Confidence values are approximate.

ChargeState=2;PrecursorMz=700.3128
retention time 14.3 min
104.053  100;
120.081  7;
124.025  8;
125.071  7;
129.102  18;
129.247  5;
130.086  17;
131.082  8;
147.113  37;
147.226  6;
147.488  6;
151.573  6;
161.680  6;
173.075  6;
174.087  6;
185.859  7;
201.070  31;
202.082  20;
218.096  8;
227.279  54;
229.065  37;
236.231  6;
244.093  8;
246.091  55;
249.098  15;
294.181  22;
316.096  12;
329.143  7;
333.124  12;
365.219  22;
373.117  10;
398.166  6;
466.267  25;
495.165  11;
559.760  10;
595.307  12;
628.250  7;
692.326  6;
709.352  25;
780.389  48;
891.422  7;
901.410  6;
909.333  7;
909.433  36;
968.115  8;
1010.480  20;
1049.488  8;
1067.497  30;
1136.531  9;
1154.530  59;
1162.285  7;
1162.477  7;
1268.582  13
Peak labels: 147.11 -> y1 +K, 294.18 -> y2 +F, 365.22 -> y3 +A, 466.27 -> y4 +T, 595.31 -> y5 +E, 709.35 -> y6 +N, 780.39 -> y7 +A, 909.43 -> y8 +E, 1010.48 -> y9 +T, 1067.50 -> y10 +G, 1154.53 -> y11 +S, 1268.58 -> y12 +N, 246.09 -> b2 +MN, 333.12 -> b3 +S, 129.10 -> y1-H2O, 130.09 -> y1-NH3, 692.33 -> y6-NH3, 891.42 -> y8-H2O, 1049.49 -> y10-H2O, 1136.53 -> y11-H2O, 229.07 -> b2-NH3, 316.10 -> b3-NH3, 373.12 -> b4-NH3, 218.10 -> a2, 174.09 -> internal NS-CO, 202.08 -> internal NS, 244.09 -> internal NE, 104.05 -> imm(M), 120.08 -> imm(F)
Call: MNSGTEANETAFK
Conf.: 99%
Modifications: none
Formula: C57H90N16O23S
Calculated mass: 1398.6085 Da
Precursor mass error: +1.8 ppm
Explained intensity: 73%

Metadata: Proteolytic enzyme: trypsin. Tandem mass spectra were obtained by HCD.